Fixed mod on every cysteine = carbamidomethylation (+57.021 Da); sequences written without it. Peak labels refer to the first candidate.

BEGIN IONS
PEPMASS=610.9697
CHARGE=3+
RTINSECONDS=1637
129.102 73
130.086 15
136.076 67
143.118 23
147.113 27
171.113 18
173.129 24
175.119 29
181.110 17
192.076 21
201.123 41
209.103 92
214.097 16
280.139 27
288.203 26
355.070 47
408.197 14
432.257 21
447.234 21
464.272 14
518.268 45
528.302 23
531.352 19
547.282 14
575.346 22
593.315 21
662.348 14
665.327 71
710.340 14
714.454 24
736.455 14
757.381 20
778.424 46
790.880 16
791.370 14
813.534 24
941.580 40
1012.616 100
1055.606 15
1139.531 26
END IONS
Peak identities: 175.12 y1 +R, 432.26 y4 +GVT, 547.28 y5 +D, 710.34 y6 +Y, 1139.53 y11, 171.11 b2 +VA, 143.12 a2, 136.08 imm Y
Potential peptides:
1) VAGIDHVGLGSDYDGVTR | 90%
PTMs: none
Formula: C78H123N23O28
Error: -1.9 ppm
Backbone bonds with an ion: 6 of 17
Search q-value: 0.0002
Another precursor seems to contribute: IKRPPTAYQLFASANR, 3+, precursor 611.67. Ions: 447.23 y4, 518.27 y5, 778.42 y7, 1055.61 b9

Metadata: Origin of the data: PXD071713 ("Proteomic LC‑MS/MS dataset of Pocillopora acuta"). This sample is of Pocillopora acuta origin. Recorded for this sample: material: whole larvae (pool of 10); time: planula larva. Digestion enzyme: trypsin. These are HCD spectra acquired on Q Exactive HF.